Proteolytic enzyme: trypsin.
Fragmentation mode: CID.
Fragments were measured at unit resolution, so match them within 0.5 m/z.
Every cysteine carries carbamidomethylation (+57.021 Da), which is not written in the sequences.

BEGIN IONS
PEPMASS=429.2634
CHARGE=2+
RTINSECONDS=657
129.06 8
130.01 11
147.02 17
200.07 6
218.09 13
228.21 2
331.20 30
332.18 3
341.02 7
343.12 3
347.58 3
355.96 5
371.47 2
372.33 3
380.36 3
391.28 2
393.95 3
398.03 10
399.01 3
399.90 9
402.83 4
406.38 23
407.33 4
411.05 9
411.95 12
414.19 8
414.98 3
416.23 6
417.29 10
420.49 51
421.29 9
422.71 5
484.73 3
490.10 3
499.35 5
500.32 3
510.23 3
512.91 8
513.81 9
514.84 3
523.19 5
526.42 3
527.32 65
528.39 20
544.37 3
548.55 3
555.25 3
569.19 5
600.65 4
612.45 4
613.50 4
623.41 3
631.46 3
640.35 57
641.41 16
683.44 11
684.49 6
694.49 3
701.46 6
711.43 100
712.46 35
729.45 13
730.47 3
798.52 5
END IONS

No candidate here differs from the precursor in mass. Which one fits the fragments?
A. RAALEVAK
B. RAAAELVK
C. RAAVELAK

Best fit: C

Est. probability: 0.99
Peak labels: a1 or y1-H2O 129.06, y1-NH3 130.01, y1 147.02, y2 218.09, b2 228.21, y3 331.20, prec-H2O²⁺ 420.49, b5-NH3 510.23, b5 527.32, b5 isotope 528.39, b6-NH3 623.41, b6 640.35, b6 isotope 641.41, a7 or y7-H2O 683.44, y7 701.46, b7 711.43, b7 isotope 712.46